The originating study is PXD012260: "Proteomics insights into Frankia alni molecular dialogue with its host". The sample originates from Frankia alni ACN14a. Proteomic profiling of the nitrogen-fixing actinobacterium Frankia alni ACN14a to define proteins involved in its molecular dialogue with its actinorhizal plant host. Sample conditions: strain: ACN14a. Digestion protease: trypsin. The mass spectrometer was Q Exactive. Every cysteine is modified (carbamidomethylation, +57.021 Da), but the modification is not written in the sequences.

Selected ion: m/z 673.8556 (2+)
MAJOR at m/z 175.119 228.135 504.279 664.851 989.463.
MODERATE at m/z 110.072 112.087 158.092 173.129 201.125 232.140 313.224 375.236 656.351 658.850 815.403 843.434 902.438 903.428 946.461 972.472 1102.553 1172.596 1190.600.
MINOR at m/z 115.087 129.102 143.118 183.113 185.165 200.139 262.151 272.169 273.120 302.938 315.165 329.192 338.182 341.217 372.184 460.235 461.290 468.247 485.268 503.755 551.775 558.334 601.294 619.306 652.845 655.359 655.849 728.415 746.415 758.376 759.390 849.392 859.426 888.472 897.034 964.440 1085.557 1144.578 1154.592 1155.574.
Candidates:
1. GGLLSSGRDELSR (prob. 0.99)
Modifications: none
Precursor error: +1.2 ppm
Bonds covered: 8 of 12
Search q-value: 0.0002
Source protein: Sporulation-control gene (Spo0M) (FRAAL4483, Q0RHA6)
Neutral mass: 1345.697 Da
Order not shown by the fragments: G1-L3, S6-R8
Explained peaks:
* 112.087 = imm. R-NH3
* 158.092 = y1-NH3
* 173.129 = int LS-CO
* 175.119 = y1
* 183.113 = int LS-H2O
* 200.139 = a3
* 201.125 = int LS
* 228.135 = b3
* 262.151 = y2
* 313.224 = a4
* 341.217 = b4
* 375.236 = y3
* 460.235 = y8 2+
* 503.755 = y9 2+
* 504.279 = y4
* 551.775 = y10-NH3 2+
* 601.294 = y5-H2O
* 619.306 = y5
* 664.851 = parent-H2O 2+
* 728.415 = b8
* 758.376 = y6-NH3
* 815.403 = y7-NH3
* 843.434 = b9
* 902.438 = y8-NH3
* 972.472 = b10
* 989.463 = y9-NH3
* 1085.557 = b11
* 1102.553 = y10-NH3
* 1154.592 = b12-H2O
* 1155.574 = b12-NH3
* 1172.596 = b12